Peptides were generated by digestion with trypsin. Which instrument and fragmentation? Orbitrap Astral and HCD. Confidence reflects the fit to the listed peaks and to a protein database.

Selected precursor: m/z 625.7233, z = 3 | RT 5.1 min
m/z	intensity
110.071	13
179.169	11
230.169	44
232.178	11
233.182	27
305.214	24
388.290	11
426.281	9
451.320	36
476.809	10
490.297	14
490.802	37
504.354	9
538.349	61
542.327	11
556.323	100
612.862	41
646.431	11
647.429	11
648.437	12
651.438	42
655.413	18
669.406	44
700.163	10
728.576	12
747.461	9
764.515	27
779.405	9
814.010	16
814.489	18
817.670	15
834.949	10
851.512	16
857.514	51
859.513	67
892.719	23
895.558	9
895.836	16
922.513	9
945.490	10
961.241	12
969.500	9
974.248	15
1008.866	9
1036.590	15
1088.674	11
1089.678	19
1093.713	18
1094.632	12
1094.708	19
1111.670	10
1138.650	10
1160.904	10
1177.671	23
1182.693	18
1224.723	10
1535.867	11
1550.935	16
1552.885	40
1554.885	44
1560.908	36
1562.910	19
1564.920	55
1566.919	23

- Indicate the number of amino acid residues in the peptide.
  Its length is 8 residues.

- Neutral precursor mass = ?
  Computed: 1874.148 Da. Method: (m/z − 1.00728) × 3.

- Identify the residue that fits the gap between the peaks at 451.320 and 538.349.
  With a residue mass of 87.032, serine (S) matches the gap of 87.029.

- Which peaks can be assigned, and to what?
  305.214: tag ion; 426.281: b2²⁺; 451.320: y1; 490.802: b3²⁺; 538.349: y2; 556.323: b4²⁺; 612.862: b5²⁺; 651.438: y3; 669.406: b6²⁺; 764.515: y4; 895.558: y5; 1138.650: y7; 1224.723: b5

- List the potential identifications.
  (+304.21)-K(+304.21)NEMLLSK(+304.21)
Certainty: 0.99

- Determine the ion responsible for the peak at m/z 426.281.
  You are looking at b2²⁺ at m/z 426.281, which corresponds to the first 2 residues (KN), charge 2+.

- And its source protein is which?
  Coiled-coil domain-containing protein 93 (CCDC93, Q567U6), residues 618 to 625.

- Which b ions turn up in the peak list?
  b2, b3, b4, b5 and b6.

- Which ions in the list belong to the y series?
  y1, y2, y3, y4, y5 and y7.